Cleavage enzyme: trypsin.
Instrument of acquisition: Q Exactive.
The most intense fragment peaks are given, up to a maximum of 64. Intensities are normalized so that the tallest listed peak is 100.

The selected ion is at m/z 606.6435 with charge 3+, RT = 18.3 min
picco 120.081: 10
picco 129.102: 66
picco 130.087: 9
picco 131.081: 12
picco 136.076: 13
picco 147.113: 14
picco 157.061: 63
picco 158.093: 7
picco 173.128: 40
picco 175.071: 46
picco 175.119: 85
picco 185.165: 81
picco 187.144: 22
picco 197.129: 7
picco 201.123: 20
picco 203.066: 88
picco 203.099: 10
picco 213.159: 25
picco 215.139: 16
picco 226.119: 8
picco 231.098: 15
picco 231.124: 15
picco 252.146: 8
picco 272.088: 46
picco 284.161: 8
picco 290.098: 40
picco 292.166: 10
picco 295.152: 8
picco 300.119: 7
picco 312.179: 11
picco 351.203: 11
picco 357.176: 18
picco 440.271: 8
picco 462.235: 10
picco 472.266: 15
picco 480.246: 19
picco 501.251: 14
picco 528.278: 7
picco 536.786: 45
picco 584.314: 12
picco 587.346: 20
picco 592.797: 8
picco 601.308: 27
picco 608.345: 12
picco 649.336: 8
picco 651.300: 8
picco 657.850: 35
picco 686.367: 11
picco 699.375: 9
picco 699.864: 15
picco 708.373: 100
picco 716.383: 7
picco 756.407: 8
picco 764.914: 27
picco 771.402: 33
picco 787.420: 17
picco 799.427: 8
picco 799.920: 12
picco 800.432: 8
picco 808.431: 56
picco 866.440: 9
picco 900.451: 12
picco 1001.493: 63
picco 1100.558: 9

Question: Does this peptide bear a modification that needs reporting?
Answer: None.

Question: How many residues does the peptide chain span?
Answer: Its length is 15 residues.

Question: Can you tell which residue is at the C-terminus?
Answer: R, that is, arginine.

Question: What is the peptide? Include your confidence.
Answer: SDSLTLEERAEFKHR - 0.99

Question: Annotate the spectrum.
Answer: imm F 120.081, y1-NH3 158.093, internal SL-CO 173.128, a2 175.071, y1 175.119, internal LT-CO 187.144, internal LT-H2O 197.129, internal SL 201.123, b2 203.066, internal LT 215.139, b3-H2O 272.088, b3 290.098, y2-NH3 295.152, y2 312.179, y3 440.271, y7 2+ 472.266, y8-NH3 2+ 528.278, y8 2+ 536.786, y4 587.346, y9-NH3 2+ 592.797, y9 2+ 601.308, y10-NH3 2+ 649.336, y10 2+ 657.850, y11-NH3 2+ 699.864, y11 2+ 708.373, y5 716.383, y12-NH3 2+ 756.407, y12 2+ 764.914, y6 787.420, y13-H2O 2+ 799.427, y13-NH3 2+ 799.920, y13 2+ 808.431

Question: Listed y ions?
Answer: y1, y2, y3, y4, y5, y6, y7, y8, y9, y10, y11, y12 and y13.

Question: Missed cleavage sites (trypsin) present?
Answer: 2 altogether: after R9 and K13.

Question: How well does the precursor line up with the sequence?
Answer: That is an error of +1.0 ppm, since the calculated m/z is 606.6429.

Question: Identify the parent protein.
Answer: Cell division/GTP binding protein (AA0117_g12011, A0A177D564, Alternaria alternata), residues 186 to 200.